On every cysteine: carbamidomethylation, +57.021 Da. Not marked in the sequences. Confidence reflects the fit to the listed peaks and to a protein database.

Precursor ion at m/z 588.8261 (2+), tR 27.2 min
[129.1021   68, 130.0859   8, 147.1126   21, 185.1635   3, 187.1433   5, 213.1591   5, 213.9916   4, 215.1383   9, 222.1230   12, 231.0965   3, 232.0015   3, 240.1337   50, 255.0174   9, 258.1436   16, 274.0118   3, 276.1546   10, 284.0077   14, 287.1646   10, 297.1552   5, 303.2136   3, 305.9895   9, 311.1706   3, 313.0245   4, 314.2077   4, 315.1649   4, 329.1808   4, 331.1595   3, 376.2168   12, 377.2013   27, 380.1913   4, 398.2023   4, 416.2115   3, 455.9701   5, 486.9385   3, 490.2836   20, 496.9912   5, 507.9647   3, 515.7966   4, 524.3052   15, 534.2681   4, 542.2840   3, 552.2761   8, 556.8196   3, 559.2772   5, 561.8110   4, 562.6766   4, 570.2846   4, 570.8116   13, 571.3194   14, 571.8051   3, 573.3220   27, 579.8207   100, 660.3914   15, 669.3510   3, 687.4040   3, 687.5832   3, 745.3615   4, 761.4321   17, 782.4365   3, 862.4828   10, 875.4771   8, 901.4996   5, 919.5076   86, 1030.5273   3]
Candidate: EKGTTAVLTEK
Confidence in the match: 0.99
Chemical formula: C50H89N13O19
Backbone bonds with an ion: 9 of 10
Fragment assignments:
579.8207 parent-H2O++
919.5076 y9
129.1021 y1-H2O
240.1337 b2-H2O
377.2013 y3
147.1126 y1
490.2836 y4
761.4321 y7
258.1436 b2
660.3914 y6
524.3052 y10++
276.1546 y2
862.4828 y8
215.1383 int. LT
130.0859 y1-NH3
901.4996 b9
187.1433 int. LT-CO
297.1552 b3-H2O
213.1591 int. VL
515.7966 y10-NH3++
315.1649 b3
570.2846 b6-H2O
398.2023 b4-H2O
314.2077 int. VLT
782.4365 b8-H2O
1030.5273 b10
331.1595 int. GTTA
416.2115 b4
231.0965 int. TE
185.1635 int. VL-CO
669.3510 b7-H2O

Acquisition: The sample was taken from Homo sapiens. Fragmentation by HCD.